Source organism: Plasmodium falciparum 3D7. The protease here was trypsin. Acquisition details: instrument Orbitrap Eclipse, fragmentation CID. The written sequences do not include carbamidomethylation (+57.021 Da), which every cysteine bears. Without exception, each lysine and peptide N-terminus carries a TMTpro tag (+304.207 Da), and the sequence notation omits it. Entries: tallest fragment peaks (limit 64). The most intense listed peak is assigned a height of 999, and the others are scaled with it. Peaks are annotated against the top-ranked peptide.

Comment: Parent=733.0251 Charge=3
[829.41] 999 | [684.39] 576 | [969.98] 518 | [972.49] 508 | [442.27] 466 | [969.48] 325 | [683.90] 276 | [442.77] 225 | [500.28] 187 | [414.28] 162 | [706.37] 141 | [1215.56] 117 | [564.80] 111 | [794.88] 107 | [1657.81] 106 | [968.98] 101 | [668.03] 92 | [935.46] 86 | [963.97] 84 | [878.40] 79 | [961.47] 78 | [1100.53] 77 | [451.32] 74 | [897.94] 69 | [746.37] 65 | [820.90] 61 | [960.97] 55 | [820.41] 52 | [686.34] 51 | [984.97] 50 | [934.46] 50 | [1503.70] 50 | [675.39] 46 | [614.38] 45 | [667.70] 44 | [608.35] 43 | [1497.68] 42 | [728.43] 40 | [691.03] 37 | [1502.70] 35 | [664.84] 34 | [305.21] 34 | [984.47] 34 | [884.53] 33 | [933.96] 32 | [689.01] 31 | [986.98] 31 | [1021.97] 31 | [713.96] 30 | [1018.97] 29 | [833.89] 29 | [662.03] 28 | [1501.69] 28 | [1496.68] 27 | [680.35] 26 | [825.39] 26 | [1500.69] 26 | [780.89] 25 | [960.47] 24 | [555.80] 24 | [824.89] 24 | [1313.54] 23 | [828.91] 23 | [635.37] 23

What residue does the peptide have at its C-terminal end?
Lysine (K).

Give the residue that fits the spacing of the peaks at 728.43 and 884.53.
A residue mass of 156.10, that of arginine (R), matches the observed gap of 156.10.

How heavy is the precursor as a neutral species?
With 1.00728 as the proton mass, (m/z − 1.00728) × 3 = 2196.053 Da.

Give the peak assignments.
451.32 [y1+], 614.38 [y2+], 728.43 [y3+], 884.53 [y4+], 442.77 [y4++], 500.28 [y5++], 564.80 [y6++], 664.84 [y8++], 746.37 [y9++], 878.40 [y11++], 442.27 [b1+], 1313.54 [b8+], 555.80 [y6-H2O++], 780.89 [y10-H3PO4++], 1657.81 [y11-H3PO4+], 829.41 [y11-H3PO4++], 608.35 [b3-H3PO4+], 1100.53 [b7-H3PO4+], 1215.56 [b8-H3PO4+], 686.34 [b9-H3PO4++], 824.89 [b11-H3PO4++], 414.28 [a1+], 305.21 [cleaved tag], 825.39 [b11-H3PO4++ isotope]

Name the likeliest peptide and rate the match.
HPS[Phospho]YAEEDRNYK [high]

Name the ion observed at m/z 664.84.
The ion at m/z 664.84 is y8++, corresponding to the last 8 residues (AEEDRNYK), charge 2+.

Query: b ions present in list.
b1 and b8.

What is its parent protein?
peptidylprolyl isomerase (PF3D7_0812500, Q8IAW1), residues 624 to 635.

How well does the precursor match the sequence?
Referenced to the computed m/z of 733.0239, the error is +1.7 ppm.